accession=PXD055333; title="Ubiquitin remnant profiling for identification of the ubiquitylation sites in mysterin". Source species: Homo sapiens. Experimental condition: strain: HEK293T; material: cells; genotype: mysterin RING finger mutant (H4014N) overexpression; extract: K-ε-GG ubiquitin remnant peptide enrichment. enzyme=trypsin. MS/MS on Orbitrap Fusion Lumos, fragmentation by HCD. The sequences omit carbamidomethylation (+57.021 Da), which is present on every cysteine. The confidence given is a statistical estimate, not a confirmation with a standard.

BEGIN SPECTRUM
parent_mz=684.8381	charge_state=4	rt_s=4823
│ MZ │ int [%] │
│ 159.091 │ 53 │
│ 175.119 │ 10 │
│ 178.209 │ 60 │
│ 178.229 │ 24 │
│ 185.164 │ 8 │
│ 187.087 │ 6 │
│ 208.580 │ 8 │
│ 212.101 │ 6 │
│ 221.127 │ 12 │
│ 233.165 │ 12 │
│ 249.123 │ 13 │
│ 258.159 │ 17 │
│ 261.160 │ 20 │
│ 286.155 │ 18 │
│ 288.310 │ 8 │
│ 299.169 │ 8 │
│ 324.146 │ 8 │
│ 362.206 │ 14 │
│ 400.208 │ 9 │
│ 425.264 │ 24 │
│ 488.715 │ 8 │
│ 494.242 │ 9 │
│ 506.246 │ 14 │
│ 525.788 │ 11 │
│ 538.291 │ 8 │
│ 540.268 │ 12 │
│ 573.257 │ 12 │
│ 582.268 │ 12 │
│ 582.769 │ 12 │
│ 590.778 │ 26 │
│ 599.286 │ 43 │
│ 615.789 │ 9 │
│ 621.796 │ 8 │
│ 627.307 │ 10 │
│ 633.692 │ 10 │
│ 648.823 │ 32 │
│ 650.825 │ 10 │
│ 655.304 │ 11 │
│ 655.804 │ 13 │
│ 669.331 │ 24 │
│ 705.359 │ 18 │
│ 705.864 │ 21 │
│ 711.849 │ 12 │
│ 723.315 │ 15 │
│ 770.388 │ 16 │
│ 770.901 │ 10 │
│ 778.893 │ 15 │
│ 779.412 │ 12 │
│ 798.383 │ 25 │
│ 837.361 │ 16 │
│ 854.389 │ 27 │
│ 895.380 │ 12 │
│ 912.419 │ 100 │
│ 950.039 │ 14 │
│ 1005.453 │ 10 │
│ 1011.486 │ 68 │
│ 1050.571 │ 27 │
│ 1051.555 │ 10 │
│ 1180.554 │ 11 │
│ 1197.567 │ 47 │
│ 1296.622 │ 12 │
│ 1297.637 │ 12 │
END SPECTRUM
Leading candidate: GIWHNDNK[+114.0429]TFLVWVNEEDHLR
Chance of being right: 0.99
Could also be: none
Formula: C123H178N36O36 | Theoretical neutral mass: 2735.3204 Da | Measured neutral mass: 2735.323 Da | Stretches of unproven order: G1-H4, N5-D6, K8-T9, E17-D18, H19-L20
Marked peaks: 175.12: y1 | 425.26: y3 | 669.33: y5 | 798.38: y6 | 912.42: y7 | 1011.49: y8 | 506.25: y8²⁺ | 1197.57: y9 | 599.29: y9²⁺ | 1296.62: y10 | 648.82: y10²⁺ | 705.36: y11²⁺ | 778.89: y12²⁺ | 494.24: b4 | 723.32: b6 | 837.36: b7 | 1180.55: b9 | 590.78: b9²⁺ | 770.39: b12²⁺ | 895.38: y7-NH3 | 582.27: b9-NH3²⁺ | 655.30: b10-H2O²⁺ | 655.80: b10-NH3²⁺ | 711.85: b11-H2O²⁺ | 221.13: internal TF-CO | 233.17: internal FL-CO | 249.12: internal TF | 258.16: internal VW-CO | 261.16: internal FL | 286.16: internal VW | 324.15: internal WH | 362.21: internal TFL | 159.09: Imm-W | 582.77: b9-NH3²⁺ M+1 | 705.86: y11²⁺ M+1